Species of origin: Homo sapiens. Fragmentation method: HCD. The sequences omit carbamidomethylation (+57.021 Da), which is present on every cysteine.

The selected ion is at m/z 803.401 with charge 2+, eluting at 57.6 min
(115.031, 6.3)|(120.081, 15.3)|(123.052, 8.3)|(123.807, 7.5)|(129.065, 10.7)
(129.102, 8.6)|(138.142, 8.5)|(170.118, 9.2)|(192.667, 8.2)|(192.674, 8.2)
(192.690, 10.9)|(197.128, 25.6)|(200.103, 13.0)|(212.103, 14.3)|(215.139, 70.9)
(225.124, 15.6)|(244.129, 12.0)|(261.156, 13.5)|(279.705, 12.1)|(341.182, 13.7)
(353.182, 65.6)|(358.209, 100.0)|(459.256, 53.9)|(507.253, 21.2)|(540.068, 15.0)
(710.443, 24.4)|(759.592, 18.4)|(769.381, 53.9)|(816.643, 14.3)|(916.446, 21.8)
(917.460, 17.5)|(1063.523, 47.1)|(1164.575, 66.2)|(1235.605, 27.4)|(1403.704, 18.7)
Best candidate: EIQATFFYFTPNK, probability 99%
Molecular formula: C78H108N16O21 | Theoretical neutral mass: 1604.7875 Da | Share of listed intensity explained: 71% | Cleavages seen: 8 of 12 | Neutral mass: 1604.787 Da | Order taken from the database: E1-Q3, Y8-F9, N12-K13
Annotated peaks:
(115.031, 6.3) ?|(120.081, 15.3) Imm-F|(123.052, 8.3) ?|(123.807, 7.5) ?|(129.065, 10.7) ?
(129.102, 8.6) y1-H2O|(138.142, 8.5) ?|(170.118, 9.2) ?|(192.667, 8.2) ?|(192.674, 8.2) ?
(192.690, 10.9) ?|(197.128, 25.6) ?|(200.103, 13.0) int. QA|(212.103, 14.3) int. PN|(215.139, 70.9) a2
(225.124, 15.6) b2-H2O|(244.129, 12.0) y2-NH3|(261.156, 13.5) y2|(279.705, 12.1) ?|(341.182, 13.7) y3-NH3
(353.182, 65.6) b3-H2O|(358.209, 100.0) y3|(459.256, 53.9) y4|(507.253, 21.2) ?|(540.068, 15.0) ?
(710.443, 24.4) ?|(759.592, 18.4) ?|(769.381, 53.9) y6|(816.643, 14.3) ?|(916.446, 21.8) y7
(917.460, 17.5) ?|(1063.523, 47.1) y8|(1164.575, 66.2) y9|(1235.605, 27.4) y10|(1403.704, 18.7) ?